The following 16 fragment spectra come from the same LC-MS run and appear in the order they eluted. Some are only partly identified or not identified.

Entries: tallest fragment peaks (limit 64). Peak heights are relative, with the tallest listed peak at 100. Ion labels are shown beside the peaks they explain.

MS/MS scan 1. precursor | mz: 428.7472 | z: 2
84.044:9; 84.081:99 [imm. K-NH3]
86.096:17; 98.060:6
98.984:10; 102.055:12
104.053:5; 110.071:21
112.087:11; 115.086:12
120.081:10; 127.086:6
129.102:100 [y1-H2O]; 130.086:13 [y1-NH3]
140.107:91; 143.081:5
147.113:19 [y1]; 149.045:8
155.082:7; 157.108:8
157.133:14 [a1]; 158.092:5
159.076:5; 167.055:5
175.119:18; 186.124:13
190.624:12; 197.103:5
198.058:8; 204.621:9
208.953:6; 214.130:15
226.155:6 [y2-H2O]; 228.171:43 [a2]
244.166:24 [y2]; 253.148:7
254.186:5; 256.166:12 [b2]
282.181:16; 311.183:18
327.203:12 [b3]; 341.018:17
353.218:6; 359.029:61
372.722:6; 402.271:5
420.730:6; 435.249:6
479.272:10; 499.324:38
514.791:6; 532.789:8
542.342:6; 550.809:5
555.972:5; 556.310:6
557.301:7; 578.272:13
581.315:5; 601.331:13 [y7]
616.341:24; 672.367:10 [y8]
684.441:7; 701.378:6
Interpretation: K[+56.0262]AAGGATPK 0.75
Observed mass: 855.480 Da

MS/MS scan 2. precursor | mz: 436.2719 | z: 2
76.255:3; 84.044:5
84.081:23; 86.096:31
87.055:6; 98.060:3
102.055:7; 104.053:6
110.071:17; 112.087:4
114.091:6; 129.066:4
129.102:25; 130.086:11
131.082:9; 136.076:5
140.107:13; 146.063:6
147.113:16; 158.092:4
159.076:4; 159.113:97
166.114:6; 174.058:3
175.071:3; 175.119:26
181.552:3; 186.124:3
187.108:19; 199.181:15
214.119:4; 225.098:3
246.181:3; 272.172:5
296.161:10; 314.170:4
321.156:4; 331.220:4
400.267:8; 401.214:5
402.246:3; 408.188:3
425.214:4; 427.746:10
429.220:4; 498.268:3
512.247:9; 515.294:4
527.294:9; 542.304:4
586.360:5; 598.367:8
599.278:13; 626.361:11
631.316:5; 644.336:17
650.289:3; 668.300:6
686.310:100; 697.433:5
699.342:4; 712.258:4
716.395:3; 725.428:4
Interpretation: no confident match
Observed mass: 870.529 Da

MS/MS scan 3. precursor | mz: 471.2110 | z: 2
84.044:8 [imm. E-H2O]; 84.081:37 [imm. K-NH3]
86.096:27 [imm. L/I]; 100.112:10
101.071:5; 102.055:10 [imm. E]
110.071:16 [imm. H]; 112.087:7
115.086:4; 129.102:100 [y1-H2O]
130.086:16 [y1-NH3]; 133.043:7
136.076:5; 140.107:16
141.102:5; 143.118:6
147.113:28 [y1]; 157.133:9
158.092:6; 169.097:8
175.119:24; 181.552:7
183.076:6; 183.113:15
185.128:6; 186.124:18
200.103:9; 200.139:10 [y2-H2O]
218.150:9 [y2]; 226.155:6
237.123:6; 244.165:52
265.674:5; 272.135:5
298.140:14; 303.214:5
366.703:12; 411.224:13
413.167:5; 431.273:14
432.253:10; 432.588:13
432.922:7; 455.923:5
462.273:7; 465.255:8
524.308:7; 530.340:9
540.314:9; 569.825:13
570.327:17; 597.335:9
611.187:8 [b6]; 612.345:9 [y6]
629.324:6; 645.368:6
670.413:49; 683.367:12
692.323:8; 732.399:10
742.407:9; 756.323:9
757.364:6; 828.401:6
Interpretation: C[+39.9949]GESGHLAK 0.40
Observed mass: 940.407 Da

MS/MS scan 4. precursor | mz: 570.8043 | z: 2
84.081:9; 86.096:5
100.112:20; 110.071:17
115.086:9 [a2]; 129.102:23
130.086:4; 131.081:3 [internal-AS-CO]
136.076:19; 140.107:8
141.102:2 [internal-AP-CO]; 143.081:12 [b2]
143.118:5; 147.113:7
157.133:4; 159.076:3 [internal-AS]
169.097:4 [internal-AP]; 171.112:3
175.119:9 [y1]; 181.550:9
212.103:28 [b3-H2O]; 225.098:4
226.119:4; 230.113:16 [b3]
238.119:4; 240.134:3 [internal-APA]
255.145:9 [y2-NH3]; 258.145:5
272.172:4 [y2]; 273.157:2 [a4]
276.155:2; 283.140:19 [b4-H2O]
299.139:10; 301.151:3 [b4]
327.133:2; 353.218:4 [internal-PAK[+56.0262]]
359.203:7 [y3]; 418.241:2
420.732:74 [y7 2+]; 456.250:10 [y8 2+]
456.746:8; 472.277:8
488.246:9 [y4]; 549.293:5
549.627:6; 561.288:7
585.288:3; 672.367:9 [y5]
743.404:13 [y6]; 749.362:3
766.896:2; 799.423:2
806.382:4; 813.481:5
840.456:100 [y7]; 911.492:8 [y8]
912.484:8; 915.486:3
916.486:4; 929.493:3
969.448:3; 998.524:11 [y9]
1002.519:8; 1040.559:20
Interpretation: AASAPAK[+56.0262]ESPR 0.90
Elemental formula: C48H81N15O17
Calculated monoisotopic mass: 1139.5935 Da
Precursor error: +0.5 ppm
Source protein: Treacle protein (TCOF1, Q13428)
Taxon: Homo sapiens
Observed mass: 1139.594 Da
Order taken from the database: none

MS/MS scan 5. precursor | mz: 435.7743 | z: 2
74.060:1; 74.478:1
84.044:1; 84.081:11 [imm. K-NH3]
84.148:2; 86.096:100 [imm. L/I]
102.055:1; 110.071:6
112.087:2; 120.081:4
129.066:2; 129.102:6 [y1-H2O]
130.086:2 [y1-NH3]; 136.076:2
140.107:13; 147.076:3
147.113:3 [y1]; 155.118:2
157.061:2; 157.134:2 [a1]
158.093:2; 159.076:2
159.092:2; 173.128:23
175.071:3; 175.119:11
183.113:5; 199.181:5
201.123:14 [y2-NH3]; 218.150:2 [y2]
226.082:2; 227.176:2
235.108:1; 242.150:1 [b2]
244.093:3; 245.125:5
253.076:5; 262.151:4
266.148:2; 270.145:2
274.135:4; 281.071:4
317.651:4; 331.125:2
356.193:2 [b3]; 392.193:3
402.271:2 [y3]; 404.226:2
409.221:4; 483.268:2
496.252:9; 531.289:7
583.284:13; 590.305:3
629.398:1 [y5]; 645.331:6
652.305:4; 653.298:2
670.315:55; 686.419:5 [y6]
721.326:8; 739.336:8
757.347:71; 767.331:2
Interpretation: K[+56.0262]GNLK[+56.0262]AK 0.75
Observed mass: 869.534 Da

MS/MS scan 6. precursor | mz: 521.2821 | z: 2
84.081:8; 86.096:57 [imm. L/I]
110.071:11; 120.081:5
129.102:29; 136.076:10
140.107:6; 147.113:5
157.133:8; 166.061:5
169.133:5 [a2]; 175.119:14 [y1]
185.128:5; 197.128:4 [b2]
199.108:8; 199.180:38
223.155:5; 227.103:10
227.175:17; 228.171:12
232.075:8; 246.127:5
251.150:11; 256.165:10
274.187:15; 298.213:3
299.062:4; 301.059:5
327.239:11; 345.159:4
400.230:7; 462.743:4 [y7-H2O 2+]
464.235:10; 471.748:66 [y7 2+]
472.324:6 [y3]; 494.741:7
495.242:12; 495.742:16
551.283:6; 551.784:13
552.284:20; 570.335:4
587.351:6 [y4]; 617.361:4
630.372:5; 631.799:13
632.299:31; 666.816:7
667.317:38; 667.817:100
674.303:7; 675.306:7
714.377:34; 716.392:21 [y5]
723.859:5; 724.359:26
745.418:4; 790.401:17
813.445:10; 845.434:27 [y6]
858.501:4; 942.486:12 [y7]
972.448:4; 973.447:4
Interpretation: VPEEDLK[+56.0262]R 0.90
Elemental formula: C45H76N12O16
Calculated monoisotopic mass: 1040.5502 Da
Precursor error: -0.6 ppm
Source protein: T-complex protein 1 subunit eta (CCT7, Q99832)
Taxon: Homo sapiens
Observed mass: 1040.550 Da
Order taken from the database: L6-K7

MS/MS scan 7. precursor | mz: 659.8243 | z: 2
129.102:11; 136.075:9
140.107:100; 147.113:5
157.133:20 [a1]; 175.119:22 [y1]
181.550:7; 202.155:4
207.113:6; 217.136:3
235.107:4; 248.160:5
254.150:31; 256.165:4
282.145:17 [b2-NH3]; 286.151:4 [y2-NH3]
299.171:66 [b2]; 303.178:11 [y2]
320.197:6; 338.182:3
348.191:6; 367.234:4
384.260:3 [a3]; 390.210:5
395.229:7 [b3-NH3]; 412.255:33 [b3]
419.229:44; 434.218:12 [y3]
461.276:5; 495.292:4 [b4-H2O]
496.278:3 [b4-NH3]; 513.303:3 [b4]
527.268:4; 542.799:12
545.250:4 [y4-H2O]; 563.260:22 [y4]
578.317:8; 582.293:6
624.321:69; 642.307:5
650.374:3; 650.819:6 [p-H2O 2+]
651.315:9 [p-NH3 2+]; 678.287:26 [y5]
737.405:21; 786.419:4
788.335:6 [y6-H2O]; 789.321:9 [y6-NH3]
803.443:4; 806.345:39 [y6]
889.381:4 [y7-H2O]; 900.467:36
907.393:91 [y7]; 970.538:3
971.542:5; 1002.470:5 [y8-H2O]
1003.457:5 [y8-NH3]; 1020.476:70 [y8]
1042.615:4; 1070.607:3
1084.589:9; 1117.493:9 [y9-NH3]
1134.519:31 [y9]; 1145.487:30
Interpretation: K[+56.0262]NLTQDEMQR 0.90
Elemental formula: C53H91N17O20S
Calculated monoisotopic mass: 1317.6347 Da
Precursor error: -0.5 ppm
Source protein: Eukaryotic translation initiation factor 3 subunit A (EIF3A, Q14152)
Taxon: Homo sapiens
Observed mass: 1317.634 Da
Order taken from the database: none

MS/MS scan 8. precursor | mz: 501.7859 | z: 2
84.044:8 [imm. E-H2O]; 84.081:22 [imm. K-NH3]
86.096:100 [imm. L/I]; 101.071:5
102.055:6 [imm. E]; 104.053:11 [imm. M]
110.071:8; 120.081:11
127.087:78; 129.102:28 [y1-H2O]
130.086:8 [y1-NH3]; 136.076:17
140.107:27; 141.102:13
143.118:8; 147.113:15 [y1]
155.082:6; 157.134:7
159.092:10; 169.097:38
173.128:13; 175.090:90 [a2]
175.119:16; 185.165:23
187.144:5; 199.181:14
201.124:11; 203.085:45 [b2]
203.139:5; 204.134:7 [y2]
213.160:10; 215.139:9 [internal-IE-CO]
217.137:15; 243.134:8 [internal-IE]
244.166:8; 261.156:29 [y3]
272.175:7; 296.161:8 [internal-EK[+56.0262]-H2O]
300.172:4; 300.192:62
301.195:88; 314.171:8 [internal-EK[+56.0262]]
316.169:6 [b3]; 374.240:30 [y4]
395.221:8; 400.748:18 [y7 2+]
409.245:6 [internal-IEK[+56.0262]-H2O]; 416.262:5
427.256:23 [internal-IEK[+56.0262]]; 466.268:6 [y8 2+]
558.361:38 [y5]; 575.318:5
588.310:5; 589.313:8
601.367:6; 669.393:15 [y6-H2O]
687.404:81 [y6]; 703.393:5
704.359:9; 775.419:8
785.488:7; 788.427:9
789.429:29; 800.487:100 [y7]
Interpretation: AMIEK[+56.0262]LGGK 0.90
Elemental formula: C44H79N11O13S
Calculated monoisotopic mass: 1001.5580 Da
Precursor error: -0.7 ppm
Source protein: Poly [ADP-ribose] polymerase 1 (PARP1, P09874)
Taxon: Homo sapiens
Observed mass: 1001.557 Da
Order taken from the database: none

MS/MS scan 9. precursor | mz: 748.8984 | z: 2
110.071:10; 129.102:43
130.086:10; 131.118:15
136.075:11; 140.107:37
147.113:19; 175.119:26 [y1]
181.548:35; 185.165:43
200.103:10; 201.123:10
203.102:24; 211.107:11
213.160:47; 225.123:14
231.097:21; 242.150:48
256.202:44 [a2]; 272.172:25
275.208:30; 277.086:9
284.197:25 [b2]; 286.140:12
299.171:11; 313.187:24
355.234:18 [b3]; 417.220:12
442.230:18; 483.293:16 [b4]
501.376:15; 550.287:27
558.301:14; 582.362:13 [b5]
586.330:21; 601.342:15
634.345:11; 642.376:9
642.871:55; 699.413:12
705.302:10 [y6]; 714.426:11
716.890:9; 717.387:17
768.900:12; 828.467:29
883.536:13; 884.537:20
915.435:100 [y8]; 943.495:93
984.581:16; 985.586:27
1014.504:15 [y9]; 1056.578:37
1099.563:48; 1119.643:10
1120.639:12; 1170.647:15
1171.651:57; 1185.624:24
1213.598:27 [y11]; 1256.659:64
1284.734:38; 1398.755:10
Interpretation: K[+56.0262]VAQVPLGPEC[+57.0215]SR 0.80
Observed mass: 1495.782 Da

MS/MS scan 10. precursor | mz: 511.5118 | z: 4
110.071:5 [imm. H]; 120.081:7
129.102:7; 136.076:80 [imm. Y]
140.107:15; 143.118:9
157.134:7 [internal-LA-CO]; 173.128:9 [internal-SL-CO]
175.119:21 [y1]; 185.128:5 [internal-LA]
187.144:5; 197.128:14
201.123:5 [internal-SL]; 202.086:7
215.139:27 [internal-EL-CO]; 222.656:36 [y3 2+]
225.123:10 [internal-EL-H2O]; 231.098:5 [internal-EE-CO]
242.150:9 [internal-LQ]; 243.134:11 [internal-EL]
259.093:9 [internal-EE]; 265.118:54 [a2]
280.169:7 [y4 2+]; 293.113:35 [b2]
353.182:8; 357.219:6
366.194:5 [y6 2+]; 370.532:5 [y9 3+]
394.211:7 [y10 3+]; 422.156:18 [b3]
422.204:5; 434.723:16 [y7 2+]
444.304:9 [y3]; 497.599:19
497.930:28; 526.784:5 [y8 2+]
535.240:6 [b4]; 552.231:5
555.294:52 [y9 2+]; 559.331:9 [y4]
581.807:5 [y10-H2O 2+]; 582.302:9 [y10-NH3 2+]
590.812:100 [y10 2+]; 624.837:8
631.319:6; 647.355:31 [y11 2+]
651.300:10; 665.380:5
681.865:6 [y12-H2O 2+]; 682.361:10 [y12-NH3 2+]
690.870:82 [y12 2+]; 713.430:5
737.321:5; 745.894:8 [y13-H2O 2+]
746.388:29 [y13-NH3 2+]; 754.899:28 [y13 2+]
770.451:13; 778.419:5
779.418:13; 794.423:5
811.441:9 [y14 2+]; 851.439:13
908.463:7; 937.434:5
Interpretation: YEELQSLAGK[+56.0262]HGDDLRR 0.90
Elemental formula: C87H139N27O30
Calculated monoisotopic mass: 2042.0181 Da
Precursor error: -0.0 ppm
Source protein: Keratin, type II cytoskeletal 8 (KRT8, P05787)
Taxon: Homo sapiens
Observed mass: 2042.018 Da
Order taken from the database: Y1-E2, G12-D13, L15-R16

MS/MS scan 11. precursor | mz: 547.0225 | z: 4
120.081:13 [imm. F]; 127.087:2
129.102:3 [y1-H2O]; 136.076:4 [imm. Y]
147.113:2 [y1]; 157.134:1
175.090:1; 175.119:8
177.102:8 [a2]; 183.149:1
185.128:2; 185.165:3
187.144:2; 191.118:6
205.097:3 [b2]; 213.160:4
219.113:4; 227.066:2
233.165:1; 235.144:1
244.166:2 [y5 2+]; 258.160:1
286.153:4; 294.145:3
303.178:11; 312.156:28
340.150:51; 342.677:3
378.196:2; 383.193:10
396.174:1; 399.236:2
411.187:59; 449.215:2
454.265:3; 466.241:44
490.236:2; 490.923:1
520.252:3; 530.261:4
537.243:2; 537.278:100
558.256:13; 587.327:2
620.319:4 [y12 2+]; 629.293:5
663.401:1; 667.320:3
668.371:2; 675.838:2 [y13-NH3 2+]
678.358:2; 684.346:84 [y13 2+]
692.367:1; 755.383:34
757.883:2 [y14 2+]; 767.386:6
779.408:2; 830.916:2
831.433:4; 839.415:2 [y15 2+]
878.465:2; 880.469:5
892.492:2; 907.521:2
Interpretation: GFGFVYFQN[+0.9840]HDAADKAAVVK 0.55
Observed mass: 2184.061 Da

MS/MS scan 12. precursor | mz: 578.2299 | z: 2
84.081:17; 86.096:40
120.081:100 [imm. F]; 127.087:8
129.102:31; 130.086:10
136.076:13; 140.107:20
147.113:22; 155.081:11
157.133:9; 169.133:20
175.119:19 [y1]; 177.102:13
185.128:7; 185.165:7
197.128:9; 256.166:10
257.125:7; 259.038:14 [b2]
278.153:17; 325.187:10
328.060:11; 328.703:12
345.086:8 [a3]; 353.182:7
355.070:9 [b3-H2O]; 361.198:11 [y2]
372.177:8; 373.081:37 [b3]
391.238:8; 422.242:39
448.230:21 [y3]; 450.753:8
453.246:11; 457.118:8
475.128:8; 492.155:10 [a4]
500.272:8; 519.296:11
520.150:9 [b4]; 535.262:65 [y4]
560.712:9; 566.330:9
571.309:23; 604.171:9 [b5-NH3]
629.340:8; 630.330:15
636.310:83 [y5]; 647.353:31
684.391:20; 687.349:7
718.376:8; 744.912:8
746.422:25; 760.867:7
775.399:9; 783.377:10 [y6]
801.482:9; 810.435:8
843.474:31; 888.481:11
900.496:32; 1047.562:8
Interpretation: C[+39.9949]DNFTSSWR 0.75
Observed mass: 1154.445 Da

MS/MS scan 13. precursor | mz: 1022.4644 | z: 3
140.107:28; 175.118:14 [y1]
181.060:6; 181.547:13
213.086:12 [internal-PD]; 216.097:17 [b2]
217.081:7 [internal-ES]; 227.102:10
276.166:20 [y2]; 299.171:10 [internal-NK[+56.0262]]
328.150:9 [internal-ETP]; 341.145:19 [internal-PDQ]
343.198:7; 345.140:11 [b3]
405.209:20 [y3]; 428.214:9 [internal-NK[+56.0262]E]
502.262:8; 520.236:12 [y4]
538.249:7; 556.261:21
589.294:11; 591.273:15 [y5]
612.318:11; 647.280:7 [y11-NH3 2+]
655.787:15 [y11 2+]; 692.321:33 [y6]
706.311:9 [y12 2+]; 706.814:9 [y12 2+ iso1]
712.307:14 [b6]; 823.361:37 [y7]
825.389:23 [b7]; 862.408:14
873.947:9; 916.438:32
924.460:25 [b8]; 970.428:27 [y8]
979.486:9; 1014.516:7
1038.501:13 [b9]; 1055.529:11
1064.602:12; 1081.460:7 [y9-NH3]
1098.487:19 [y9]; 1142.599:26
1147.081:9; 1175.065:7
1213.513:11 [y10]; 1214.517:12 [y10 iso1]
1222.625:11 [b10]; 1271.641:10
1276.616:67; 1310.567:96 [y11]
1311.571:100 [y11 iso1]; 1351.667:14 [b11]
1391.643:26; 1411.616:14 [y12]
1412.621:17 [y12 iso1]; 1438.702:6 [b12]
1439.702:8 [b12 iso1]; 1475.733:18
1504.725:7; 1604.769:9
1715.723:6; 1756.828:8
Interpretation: SQEMVHLVNK[+56.0262]ESSETPDQFMTADETR 0.90
Elemental formula: C127H201N35O49S2
Calculated monoisotopic mass: 3064.3754 Da
Precursor error: -1.3 ppm
Source protein: CD44 antigen (CD44, P16070)
Taxon: Homo sapiens
Observed mass: 3064.371 Da
Order taken from the database: S1-Q2, M4-H6, S13-E14

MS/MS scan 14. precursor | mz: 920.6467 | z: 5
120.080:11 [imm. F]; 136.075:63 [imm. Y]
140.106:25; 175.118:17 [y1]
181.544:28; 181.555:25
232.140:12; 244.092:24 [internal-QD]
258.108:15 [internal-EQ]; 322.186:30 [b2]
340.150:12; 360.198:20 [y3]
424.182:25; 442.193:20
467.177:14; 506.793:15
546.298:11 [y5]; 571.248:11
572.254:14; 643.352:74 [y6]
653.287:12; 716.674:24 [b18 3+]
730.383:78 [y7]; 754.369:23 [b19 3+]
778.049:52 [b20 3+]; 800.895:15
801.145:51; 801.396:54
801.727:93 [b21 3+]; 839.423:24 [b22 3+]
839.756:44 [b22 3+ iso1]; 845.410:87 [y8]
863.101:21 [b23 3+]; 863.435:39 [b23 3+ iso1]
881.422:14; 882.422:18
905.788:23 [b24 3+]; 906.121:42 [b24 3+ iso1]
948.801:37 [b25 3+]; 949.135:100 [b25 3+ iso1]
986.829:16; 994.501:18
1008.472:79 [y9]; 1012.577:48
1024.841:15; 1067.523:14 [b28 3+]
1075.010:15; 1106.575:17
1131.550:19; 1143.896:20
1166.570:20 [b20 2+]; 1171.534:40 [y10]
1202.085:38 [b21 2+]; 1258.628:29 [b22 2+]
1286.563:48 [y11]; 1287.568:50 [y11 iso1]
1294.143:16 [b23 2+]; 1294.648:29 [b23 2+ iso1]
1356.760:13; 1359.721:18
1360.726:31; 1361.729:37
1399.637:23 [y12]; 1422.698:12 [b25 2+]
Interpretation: [+56.0262]-KHEAFESDLAAHQDRVEQIAAIAQELNELDYYDSPSVNAR 0.25 or K[+56.0262]HEAFESDLAAHQDRVEQIAAIAQELNELDYYDSPSVNAR 0.10
Positional isomers that this scan does not fully resolve.
Observed mass: 4598.197 Da

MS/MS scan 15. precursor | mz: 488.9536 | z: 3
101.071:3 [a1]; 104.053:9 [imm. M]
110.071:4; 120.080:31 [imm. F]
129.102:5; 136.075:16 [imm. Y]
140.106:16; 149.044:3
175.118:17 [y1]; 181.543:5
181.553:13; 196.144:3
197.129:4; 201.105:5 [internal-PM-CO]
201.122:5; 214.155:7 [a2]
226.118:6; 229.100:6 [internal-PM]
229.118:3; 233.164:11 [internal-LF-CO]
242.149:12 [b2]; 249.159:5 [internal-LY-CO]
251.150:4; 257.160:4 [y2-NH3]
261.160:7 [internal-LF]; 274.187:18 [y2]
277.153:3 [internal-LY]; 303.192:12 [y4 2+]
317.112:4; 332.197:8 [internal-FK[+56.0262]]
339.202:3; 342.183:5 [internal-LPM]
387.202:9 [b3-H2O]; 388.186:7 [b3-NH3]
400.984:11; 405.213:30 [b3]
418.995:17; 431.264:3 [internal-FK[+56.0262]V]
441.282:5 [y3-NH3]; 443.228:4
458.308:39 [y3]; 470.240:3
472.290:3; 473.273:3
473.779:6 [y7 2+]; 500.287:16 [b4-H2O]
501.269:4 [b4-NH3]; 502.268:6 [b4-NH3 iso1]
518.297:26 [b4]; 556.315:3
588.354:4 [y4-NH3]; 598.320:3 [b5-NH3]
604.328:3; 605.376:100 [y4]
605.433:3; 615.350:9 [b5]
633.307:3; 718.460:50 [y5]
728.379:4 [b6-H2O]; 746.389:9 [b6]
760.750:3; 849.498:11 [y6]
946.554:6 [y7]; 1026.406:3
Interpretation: QLYLPMLFK[+56.0262]VR selected as M+1 0.90
Elemental formula: C71H114N16O15S
Calculated monoisotopic mass: 1462.8370 Da
Source protein: Exportin-1 (XPO1, O14980)
Taxon: Homo sapiens
Observed mass: 1463.839 Da (M+1 peak)
Order taken from the database: Q1-L2

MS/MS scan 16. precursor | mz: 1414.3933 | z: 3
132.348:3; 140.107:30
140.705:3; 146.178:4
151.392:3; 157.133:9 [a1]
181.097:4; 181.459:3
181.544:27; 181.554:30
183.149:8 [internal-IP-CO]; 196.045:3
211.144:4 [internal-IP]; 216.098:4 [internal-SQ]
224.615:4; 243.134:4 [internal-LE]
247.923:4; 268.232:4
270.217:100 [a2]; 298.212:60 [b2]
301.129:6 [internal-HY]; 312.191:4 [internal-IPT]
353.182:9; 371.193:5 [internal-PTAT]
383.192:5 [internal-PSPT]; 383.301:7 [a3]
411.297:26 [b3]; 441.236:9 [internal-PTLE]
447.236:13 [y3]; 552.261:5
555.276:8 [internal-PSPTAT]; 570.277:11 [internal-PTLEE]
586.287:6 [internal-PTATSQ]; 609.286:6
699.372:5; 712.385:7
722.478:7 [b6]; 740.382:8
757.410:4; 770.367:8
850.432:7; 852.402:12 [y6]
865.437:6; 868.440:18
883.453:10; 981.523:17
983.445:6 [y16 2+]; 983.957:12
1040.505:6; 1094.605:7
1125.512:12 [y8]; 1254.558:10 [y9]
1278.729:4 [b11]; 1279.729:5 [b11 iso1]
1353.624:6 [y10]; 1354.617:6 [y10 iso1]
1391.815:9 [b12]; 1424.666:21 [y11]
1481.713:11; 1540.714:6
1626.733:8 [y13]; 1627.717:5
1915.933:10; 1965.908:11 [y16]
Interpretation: K[+56.0262]IIPTLEEGLQLPSPTATSQLPLESDAVEC[+57.0215]LNYQHYK selected as M+2 0.40
Observed mass: 4240.158 Da (M+2 peak)

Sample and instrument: The study's record names Escherichia coli and Homo sapiens. Sample conditions: strain: A549; material: cells; treatment: 4% formaldehyde fixation; dose: 1 mM labeling reagent; time: 30 min labeling; medium: Ham's F-12K with 10% FBS. Proteins were digested with trypsin. The instrument in this experiment was Orbitrap Eclipse; ions were fragmented by HCD.